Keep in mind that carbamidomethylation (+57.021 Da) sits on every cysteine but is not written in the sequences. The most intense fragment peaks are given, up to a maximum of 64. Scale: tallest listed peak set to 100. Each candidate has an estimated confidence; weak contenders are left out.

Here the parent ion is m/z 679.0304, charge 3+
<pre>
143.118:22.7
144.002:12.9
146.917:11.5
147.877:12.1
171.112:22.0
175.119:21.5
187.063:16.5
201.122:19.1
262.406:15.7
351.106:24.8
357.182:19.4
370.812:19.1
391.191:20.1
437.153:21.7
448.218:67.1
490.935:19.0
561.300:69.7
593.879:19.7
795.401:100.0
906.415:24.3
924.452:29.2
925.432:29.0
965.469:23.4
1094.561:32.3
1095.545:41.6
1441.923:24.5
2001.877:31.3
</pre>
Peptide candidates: {"VTNLSDIVVGLESFIGSER": "90%"}
Theoretical neutral mass: 2034.0633 Da
Matched intensity: 56%
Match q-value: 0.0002
Measured neutral mass: 2034.069 Da
Annotated peaks: {"y1+": 175.12, "y3+": 391.19, "y4+": 448.22, "y5+": 561.30, "y7+": 795.40, "y8+": 924.45, "y10+": 1094.56, "b2+": 201.12, "y8-H2O+": 906.42, "int. GL-CO": 143.12, "int. GL": 171.11}

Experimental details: Organism of origin: Sus scrofa domesticus. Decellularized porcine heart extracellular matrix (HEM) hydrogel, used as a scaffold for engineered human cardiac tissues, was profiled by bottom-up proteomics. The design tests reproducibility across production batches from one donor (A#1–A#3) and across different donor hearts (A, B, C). Proteins were subjected to digestion with trypsin. Peptides were fragmented with HCD and the spectra were recorded on Q Exactive HF.